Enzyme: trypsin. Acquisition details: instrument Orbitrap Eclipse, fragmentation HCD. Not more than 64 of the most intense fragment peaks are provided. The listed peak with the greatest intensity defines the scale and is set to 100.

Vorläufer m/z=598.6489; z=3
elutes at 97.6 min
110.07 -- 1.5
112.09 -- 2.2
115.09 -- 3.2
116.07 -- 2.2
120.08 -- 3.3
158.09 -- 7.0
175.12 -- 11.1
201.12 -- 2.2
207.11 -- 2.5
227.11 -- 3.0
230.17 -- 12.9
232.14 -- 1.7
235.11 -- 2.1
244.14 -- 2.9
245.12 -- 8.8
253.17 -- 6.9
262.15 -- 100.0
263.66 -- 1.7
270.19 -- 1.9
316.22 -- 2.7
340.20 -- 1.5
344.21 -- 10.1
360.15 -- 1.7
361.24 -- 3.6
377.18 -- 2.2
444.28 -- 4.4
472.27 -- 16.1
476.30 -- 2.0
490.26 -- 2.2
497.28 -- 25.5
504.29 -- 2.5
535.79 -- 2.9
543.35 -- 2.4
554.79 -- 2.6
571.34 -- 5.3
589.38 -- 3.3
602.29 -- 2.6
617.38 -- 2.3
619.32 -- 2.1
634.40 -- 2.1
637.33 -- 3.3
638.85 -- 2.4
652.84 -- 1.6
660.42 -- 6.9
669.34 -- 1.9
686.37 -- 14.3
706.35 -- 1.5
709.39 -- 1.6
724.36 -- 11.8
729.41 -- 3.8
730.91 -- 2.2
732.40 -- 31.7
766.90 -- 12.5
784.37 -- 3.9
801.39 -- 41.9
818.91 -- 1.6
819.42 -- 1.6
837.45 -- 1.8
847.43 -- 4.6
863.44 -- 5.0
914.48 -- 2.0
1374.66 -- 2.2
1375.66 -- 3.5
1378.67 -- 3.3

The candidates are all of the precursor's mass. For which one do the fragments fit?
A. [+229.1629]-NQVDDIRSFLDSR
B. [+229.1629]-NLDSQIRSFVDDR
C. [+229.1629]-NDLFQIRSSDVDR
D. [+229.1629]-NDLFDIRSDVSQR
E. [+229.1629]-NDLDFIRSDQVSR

The peptide is [+229.1629]-NQVDDIRSFLDSR (A).

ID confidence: 0.99
Peak assignments:
y(2) 262.15
b(5) 801.39
y(8)^2 497.28
b(2) 472.27
b(4) 686.37
cleaved tag 230.17
b(11)^2 766.90
y(6) 724.36
y(1) 175.12
b(1) 344.21
y(2)-NH3 245.12
y(1)-NH3 158.09
b(3) 571.34
y(7)-NH3 863.44
a(2) 444.28
b(5)-NH3 784.37
y(5) 637.33
imm(F) 120.08
b(7)^2 535.79
y(2)-H2O 244.14
a(1) 316.22
y(9)^2 554.79
IRSF internal 504.29
SF-CO internal 207.11
a(3) 543.35
y(3) 377.18
y(4) 490.26
imm(R-NH3) 112.09
y(5)-H2O 619.32
SF internal 235.11
b(6) 914.48
IR internal 270.19
b(4)-NH3 669.34
y(3)-NH3 360.15
b(10)^2 709.39
b(9)^2 652.84
y(6)-H2O 706.35